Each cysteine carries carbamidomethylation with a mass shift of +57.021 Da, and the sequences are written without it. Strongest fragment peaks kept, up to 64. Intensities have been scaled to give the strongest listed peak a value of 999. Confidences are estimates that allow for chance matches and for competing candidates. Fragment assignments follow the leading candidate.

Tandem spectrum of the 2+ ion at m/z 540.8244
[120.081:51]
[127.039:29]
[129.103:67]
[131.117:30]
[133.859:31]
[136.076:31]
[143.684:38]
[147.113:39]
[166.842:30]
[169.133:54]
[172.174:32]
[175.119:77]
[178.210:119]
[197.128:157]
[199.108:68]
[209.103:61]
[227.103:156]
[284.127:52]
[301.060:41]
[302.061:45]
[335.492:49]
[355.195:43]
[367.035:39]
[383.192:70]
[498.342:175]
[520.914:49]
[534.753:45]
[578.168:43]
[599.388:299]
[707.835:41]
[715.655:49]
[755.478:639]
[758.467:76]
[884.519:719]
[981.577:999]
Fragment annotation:
- 175.119: y1
- 498.342: y4
- 599.388: y5
- 755.478: y7
- 884.519: y8
- 981.577: y9
- 197.128: b2
- 383.192: b4
- 169.133: a2
- 355.195: a4
- 199.108: int. TP
- 227.103: int. PE
- 284.127: int. PEG
Ranking:
#1 VPEGVTPILR 99%
Elemental formula: C49H85N13O14
Calculated monoisotopic mass: 1079.6339 Da
Error: +0.3 ppm
Share of listed intensity explained: 77%
Backbone bonds with an ion: 7 of 9
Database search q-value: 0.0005

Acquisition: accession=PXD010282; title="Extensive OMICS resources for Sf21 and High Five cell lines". The study covers Spodoptera frugiperda and Trichoplusia ni. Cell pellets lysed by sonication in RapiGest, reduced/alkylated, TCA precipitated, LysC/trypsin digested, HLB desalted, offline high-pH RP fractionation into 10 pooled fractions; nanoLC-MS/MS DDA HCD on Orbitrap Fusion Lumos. Experimental condition: strain: High Five; material: cells; extract: tryptic peptides, high pH reversed-phase prefractionated; method: MaxQuant Andromeda peak list, HCD FTMS. Digestion: trypsin. Where isotope peaks gave a fragment's charge, it was converted to its singly charged m/z.